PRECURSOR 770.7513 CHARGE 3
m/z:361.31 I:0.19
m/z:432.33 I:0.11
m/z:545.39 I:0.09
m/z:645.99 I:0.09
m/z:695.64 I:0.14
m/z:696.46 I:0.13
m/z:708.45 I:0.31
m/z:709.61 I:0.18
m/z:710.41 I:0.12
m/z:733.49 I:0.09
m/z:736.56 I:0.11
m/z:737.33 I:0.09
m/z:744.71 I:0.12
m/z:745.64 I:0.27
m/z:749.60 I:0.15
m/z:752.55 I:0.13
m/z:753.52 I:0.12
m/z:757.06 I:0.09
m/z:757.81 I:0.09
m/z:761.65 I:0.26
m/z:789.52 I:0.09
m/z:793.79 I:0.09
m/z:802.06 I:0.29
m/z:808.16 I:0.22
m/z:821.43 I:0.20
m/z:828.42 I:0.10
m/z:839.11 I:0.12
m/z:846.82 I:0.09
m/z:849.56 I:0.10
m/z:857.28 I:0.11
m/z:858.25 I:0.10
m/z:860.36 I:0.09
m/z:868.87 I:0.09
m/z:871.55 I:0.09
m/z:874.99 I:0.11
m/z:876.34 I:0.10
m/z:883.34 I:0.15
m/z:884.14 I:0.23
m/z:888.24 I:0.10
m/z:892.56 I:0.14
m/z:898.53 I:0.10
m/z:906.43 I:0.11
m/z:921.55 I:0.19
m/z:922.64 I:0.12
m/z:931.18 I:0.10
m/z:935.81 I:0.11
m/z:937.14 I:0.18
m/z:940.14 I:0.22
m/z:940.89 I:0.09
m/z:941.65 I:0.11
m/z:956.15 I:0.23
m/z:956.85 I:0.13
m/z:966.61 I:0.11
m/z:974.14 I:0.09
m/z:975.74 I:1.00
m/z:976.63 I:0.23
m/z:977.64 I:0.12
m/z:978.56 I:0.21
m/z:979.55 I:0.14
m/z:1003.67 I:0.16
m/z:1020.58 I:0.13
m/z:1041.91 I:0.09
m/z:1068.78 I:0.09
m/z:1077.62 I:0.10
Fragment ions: {"y2": 361.31, "y3": 432.33, "y4": 545.39, "y5": 708.45, "y6": 821.43, "y7": 892.56, "y8": 1020.58, "y13++": 808.16, "y20++": 1077.62, "b14++": 645.99, "b16++": 745.64, "b17++": 802.06, "b19++": 940.14, "b20++": 975.74, "b21++ or y20-H2O++": 1068.78, "y5 M+1": 709.61}
ID: GVAGAGVLAGFDKFQALYIAWR
Reliability: near certain, 99%
Lower-ranked matches: -
PTMs: none | Elemental formula: C110H164N28O27 | Calculated mass: 2309.2321 Da | Matched intensity: 38% | Cleavages seen: 9 of 21 | Order not fixed by the main ion series: G1-V2, A3-A9, G10-F14, W21-R22

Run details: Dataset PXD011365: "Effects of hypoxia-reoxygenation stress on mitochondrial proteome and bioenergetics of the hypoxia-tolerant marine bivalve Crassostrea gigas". The sample comes from Magallana gigas. Recorded for this sample: material: gill mitochondria; extract: phosphoprotein-enriched mitochondrial proteins. Digestion of the proteins employed trypsin. The fragment scans are low resolution (about ±0.5 m/z).